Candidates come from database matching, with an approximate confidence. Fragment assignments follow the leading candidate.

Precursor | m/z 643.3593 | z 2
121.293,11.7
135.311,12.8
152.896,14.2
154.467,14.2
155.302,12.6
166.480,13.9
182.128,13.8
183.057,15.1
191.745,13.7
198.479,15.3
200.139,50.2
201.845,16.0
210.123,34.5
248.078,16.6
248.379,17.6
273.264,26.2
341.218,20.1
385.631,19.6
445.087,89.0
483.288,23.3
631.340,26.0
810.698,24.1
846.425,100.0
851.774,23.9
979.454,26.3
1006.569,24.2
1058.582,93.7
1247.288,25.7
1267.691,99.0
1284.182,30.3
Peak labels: 631.34: y(5) | 846.43: y(7) | 1058.58: y(9) | 341.22: b(3) | 210.12: b(2)-H2O | 200.14: a(2)
What it could be:
* QVLVSQEQNIK | 0.90
Mass error: +0.2 ppm | Order taken from the database: Q1-V2, S5-Q6, E7-K11

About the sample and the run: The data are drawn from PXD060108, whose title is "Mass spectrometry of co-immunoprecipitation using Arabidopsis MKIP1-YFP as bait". Sample from Arabidopsis thaliana. Recorded for this sample: strain: Col-0; extract: anti-YFP co-immunoprecipitate. For digestion, trypsin was used. Instrument of acquisition: Q Exactive. Fragments with a clear isotope pattern were recalculated as singly charged ions.